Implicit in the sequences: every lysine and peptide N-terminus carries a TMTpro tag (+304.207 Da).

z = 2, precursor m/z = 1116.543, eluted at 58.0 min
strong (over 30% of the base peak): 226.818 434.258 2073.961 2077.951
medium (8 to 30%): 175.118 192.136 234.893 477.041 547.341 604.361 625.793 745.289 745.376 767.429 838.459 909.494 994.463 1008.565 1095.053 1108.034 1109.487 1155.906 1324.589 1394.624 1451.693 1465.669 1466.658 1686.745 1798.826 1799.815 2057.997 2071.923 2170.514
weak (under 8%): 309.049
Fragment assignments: 175.12: y1 | 434.26: b1 | 547.34: b2 | 604.36: b3 | 767.43: b4 | 838.46: b5 | 909.49: b6 | 994.46: y8 | 1008.57: b7 | 1108.03: parent-NH3++ | 1109.49: y9 | 1394.62: y12 | 1465.67: y13 | 1798.83: y16 | 2058.00: b16
Putative peptide: ELGYAAVDDETTQQTMR (99%)
Molecular formula: C87[13C]7H151N23[15N]2O35S; Monoisotopic mass: 2231.0701 Da; Cleavages seen: 10 of 16; Neutral mass: 2231.071 Da; Order not shown by the fragments: E10-M16

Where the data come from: The protease used was trypsin. Instrument of acquisition: Orbitrap Fusion Lumos.